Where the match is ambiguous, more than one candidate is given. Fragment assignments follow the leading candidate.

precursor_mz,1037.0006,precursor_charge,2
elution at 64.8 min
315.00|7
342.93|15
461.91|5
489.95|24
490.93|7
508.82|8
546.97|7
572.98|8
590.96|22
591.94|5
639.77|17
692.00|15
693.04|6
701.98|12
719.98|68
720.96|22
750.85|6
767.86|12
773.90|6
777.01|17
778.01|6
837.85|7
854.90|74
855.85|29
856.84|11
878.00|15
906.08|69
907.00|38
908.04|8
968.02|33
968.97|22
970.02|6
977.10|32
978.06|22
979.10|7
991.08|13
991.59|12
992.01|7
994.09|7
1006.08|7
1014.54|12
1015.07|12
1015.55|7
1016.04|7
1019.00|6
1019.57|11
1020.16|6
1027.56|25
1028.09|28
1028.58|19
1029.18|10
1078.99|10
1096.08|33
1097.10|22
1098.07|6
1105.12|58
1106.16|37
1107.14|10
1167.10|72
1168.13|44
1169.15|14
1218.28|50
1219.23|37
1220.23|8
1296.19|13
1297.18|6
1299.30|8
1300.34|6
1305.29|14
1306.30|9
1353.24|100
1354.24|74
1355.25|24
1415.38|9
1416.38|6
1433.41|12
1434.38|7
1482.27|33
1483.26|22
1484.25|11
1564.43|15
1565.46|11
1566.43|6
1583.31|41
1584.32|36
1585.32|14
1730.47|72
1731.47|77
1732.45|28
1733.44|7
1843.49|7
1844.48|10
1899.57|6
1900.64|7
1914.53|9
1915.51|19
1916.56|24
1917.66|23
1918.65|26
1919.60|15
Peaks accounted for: 508.82 -> y4; 639.77 -> y5; 767.86 -> y6; 854.90 -> y7; 968.02 -> y8; 1096.08 -> y9; 1167.10 -> y10; 1296.19 -> y11; 1353.24 -> y12; 1482.27 -> y13; 1583.31 -> y14; 1730.47 -> y15; 342.93 -> b1; 489.95 -> b2; 590.96 -> b3; 719.98 -> b4; 777.01 -> b5; 906.08 -> b6; 977.10 -> b7; 1105.12 -> b8; 1218.28 -> b9; 1305.29 -> b10; 1433.41 -> b11; 1564.43 -> b12; 750.85 -> y6-NH3; 837.85 -> y7-NH3; 1078.99 -> y9-NH3; 572.98 -> b3-H2O; 701.98 -> b4-H2O; 1415.38 -> b11-H2O; 315.00 -> a1; 461.91 -> a2; 692.00 -> a4; 1027.56 -> prec-H2O^2; 490.93 -> b2 iso1; 591.94 -> b3 iso1; 720.96 -> b4 iso1; 778.01 -> b5 iso1; 855.85 -> y7 iso1; 907.00 -> b6 iso1; 968.97 -> y8 iso1; 978.06 -> b7 iso1; 1097.10 -> y9 iso1; 1106.16 -> b8 iso1; 1168.13 -> y10 iso1; 1219.23 -> b9 iso1; 1297.18 -> y11 iso1; 1306.30 -> b10 iso1; 1354.24 -> y12 iso1; 1434.38 -> b11 iso1; 1483.26 -> y13 iso1; 1565.46 -> b12 iso1; 1584.32 -> y14 iso1; 1731.47 -> y15 iso1
Candidate sequences: {"(tmt)-IFTEGEAQISQMC(cam)SSR": "firm"}
PTMs: a TMT 6/10/11-plex tag on the N-terminus and carbamidomethylation on C13
Chemical formula: C83[13C]4H142N23[15N]O30S2
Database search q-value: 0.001
Source protein: Chordin-like protein 1 (CHRDL1, Q9BU40)
Protein positions: 418-433
Organism: Homo sapiens
Neutral mass: 2071.987 Da
Residues the ladder does not order: C13-R16

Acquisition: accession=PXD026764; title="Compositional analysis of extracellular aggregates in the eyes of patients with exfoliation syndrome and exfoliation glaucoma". Source organism: Homo sapiens. Capsules decellularized, lysed in SDS, S-trap trypsin digestion, TMT 11-plex labeling, pH 9 reversed-phase step elution by ACN percentage, then low-pH C18 nanoLC on Orbitrap Fusion with MS3 reporter detection. Conditions of this sample: material: lens capsule; fraction: 23% acetonitrile elution step. Digestion was done with trypsin. MS instrument: Orbitrap Fusion | fragmentation: CID. Fragment tolerance: 0.5 m/z.